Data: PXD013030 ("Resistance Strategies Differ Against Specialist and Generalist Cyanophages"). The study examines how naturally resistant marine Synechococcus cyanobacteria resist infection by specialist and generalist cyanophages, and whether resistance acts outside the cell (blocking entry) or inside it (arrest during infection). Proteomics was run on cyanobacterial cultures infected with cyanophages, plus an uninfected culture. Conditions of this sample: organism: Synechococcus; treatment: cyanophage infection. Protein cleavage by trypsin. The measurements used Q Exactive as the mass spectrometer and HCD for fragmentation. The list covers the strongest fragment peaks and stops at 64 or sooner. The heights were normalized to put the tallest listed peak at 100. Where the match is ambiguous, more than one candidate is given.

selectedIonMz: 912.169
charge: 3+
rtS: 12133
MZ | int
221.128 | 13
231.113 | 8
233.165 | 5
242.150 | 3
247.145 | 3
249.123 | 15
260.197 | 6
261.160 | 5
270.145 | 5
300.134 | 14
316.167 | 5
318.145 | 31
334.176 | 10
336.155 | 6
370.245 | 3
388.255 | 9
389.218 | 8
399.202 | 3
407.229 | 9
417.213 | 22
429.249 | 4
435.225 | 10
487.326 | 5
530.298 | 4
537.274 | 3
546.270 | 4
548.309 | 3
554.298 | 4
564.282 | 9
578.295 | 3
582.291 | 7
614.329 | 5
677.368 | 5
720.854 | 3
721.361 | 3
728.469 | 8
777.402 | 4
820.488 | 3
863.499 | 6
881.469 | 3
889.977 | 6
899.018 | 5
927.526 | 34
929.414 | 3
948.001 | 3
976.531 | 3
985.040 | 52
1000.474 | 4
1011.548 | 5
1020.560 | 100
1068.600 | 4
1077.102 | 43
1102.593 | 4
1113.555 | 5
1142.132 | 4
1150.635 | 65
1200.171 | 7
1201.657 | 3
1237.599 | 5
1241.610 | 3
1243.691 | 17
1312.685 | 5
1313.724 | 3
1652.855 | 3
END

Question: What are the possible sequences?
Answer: FTSVFIAN[+0.9840]GASGLRPITSADQLVQLK (0.99)

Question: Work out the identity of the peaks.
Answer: 221.128 is a2, 231.113 is b2-H2O, 233.165 is int. FI-CO, 242.150 is int. QL, 247.145 is int. VF, 249.123 is b2, 260.197 is y2, 261.160 is int. FI, 316.167 is int. SVF-H2O, 318.145 is b3-H2O, 334.176 is int. SVF, 336.155 is b3, 370.245 is y3-H2O, 388.255 is y3, 407.229 is a4, 417.213 is b4-H2O, 435.225 is b4, 487.326 is y4, 554.298 is a5, 564.282 is b5-H2O, 582.291 is b5, 677.368 is b6-H2O, 728.469 is y6, 863.499 is y16++, 899.018 is y17++, 927.526 is y18++, 976.531 is y19-NH3++, 985.040 is y19++, 1011.548 is y20-H2O++, 1020.560 is y20++, 1077.102 is y21++, 1142.132 is y22-NH3++, 1150.635 is y22++, 1200.171 is y23++, 1243.691 is y24++

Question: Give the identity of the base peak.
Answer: m/z 1020.560 is assigned as y20++, that is, the last 20 residues (ANGASGLRPITSADQLVQLK), charge 2+.

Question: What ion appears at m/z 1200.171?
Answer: For m/z 1200.171, the assignment is y23++: the last 23 residues (VFIANGASGLRPITSADQLVQLK), charge 2+.

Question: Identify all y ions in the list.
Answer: y2, y3, y4, y6, y16, y17, y18, y19, y20, y21, y22, y23 and y24.